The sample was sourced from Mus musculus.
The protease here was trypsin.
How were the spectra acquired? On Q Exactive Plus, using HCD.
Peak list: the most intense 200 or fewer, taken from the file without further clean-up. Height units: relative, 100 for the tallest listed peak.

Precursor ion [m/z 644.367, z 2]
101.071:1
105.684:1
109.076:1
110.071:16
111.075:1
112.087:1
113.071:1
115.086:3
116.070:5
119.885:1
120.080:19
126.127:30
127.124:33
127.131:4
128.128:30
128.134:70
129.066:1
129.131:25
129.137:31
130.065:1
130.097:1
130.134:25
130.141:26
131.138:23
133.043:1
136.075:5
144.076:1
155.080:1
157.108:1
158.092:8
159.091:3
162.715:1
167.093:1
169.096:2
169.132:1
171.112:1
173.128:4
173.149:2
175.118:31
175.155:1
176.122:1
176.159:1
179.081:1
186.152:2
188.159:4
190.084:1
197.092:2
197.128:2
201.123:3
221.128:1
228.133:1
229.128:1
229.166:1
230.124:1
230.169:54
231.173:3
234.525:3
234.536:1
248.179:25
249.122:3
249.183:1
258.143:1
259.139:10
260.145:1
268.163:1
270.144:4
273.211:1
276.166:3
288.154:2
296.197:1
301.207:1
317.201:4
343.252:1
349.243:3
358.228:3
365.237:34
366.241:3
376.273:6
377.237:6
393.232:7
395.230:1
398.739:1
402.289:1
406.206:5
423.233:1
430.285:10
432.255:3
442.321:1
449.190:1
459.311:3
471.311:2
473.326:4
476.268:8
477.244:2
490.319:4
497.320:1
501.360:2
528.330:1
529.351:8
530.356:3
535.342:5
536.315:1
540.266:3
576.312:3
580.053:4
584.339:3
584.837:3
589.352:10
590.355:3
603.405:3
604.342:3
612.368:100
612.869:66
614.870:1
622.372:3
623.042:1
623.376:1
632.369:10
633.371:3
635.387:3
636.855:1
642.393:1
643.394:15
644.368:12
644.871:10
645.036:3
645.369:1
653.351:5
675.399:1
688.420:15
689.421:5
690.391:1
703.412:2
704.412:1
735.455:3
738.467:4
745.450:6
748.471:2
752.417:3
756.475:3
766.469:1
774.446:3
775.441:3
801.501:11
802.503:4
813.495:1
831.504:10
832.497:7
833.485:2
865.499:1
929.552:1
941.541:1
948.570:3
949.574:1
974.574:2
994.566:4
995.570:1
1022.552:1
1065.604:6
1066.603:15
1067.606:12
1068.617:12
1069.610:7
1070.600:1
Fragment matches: y1 +R = 175.118, y2 +T = 276.166, y3 +F = 423.233, y4 +L = 536.315, y5 +V = 635.387, y6 +I = 748.471, b1 +(tmt)-Y = 393.232, b2 +M(ox) = 540.266, b3 +I = 653.351, b4 +V = 752.417, b5 +L = 865.499, y1-H2O = 157.108, y1-NH3 = 158.092, y2-NH3 = 259.139, y3-NH3 = 406.206, y7-CH4SO = 831.504, b2-CH4SO = 476.268, b3-CH4SO = 589.352, b4-CH4SO = 688.420, b5-CH4SO = 801.501, b6-CH4SO = 948.570, b6-H2O = 994.566, a1 = 365.237, precursor-CH4SO²⁺ = 612.368, precursor²⁺ = 644.368, imm R-NH3 = 112.087, imm F = 120.080, imm Y = 136.075, tag ion = 230.169, tag reporter = 126.127, tag reporter = 127.124, tag reporter = 127.131, tag reporter = 128.128, tag reporter = 128.134, tag reporter = 129.131, tag reporter = 129.137, tag reporter = 130.134, tag reporter = 130.141, tag reporter = 131.138, y1 13C = 176.122, tag ion 13C = 231.173, y2-NH3 13C = 260.145, a1 13C = 366.241, b3-CH4SO 13C = 590.355, precursor-CH4SO²⁺ 13C = 612.869, precursor²⁺ 13C = 644.871, precursor²⁺ 13C2 = 645.369, b4-CH4SO 13C = 689.421, b5-CH4SO 13C = 802.503, b6-CH4SO 13C = 949.574, b6-H2O 13C = 995.570
Best match: (tmt)-YM(ox)IVLFTR (99%)
Modifications: a TMT 6/10/11-plex tag on the N-terminus and oxidation on M2 | Calculated monoisotopic mass: 1286.7260 Da | Bonds covered: 7 of 7